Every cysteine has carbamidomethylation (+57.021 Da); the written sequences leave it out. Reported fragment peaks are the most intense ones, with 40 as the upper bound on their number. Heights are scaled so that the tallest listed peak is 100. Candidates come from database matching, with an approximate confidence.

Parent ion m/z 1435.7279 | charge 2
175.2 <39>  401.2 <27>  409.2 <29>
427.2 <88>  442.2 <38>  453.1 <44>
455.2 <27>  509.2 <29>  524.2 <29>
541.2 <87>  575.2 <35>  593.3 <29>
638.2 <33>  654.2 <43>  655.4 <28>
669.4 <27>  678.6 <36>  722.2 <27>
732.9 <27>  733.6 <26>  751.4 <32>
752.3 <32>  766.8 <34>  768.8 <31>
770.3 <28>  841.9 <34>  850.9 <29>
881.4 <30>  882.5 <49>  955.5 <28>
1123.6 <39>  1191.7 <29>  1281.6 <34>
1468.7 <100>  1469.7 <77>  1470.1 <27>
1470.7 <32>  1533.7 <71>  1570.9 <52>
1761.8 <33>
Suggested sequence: EVPSLENLNIQTPEDM(+15.99)SLLQSDLLR (prob. 90%)
Chemical formula: C122H204N32O45S | Matched intensity: 19% | Backbone bonds with an ion: 6 of 24 | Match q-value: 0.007 | Organism: Trichodesmium erythraeum | Order not fixed by the main ion series: E1-L8, N9-I10, Q11-T12, P13-D15, M16-D22
Annotated peaks: 175.2 [y1], 401.2 [y3], 509.2 [b5-NH3], 751.4 [b7-H2O], 766.8 [y13(2+)], 881.4 [y15(2+)], 882.5 [b8], 1191.7 [y10], 1761.8 [y15]

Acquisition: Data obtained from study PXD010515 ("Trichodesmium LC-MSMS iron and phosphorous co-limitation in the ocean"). The material is from Trichodesmium erythraeum IMS101. The sample: strain: IMS101. Digestion protease: trypsin. MS instrument: Orbitrap Fusion. Fragment tolerance: 0.5 m/z.